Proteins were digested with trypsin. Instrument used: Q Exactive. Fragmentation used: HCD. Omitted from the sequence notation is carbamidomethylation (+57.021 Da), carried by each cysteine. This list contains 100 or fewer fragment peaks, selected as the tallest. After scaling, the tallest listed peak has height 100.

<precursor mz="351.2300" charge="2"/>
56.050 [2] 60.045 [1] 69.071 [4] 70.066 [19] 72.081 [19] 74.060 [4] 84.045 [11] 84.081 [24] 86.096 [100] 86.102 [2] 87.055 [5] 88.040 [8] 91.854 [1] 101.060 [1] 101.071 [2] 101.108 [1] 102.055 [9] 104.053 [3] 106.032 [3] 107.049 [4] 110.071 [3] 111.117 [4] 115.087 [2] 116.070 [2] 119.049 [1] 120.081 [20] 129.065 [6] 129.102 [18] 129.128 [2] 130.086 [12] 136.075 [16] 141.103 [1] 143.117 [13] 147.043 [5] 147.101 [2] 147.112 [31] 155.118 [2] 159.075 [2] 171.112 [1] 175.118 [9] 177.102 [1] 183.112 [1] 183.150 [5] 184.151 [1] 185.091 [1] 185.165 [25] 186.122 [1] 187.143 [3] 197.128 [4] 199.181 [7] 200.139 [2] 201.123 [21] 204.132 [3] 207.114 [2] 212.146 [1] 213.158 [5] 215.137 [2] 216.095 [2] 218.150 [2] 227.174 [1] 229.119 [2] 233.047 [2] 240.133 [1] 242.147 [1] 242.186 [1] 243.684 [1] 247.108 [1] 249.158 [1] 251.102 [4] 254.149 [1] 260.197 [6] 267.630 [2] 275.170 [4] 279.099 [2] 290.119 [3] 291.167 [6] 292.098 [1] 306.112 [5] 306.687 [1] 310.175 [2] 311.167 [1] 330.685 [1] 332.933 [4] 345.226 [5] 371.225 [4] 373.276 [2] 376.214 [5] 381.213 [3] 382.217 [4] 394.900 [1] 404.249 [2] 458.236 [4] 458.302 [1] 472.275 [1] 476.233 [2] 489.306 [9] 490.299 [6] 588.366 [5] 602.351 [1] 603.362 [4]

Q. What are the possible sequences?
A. IVLTGAK
Estimated probability: 98%

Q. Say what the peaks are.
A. y1 (147.112) | y2 (218.150) | y3 (275.170) | y4 (376.214) | y5 (489.306) | y6 (588.366) | b2 (213.158) | y1-H2O (129.102) | y1-NH3 (130.086) | y2-H2O (200.139) | y2-NH3 (201.123) | y5-NH3 (472.275) | a2 (185.165) | internal-GA-CO (101.071) | internal-GA (129.065) | internal-TG (159.075) | internal-LT-CO (187.143) | internal-LT-H2O (197.128) | internal-LT (215.137) | internal-VLTG (371.225) | imm. V (72.081) | imm. T (74.060) | imm. K-NH3 (84.081) | imm. L/I (86.096) | imm. K (101.108)

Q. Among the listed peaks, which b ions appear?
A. b2.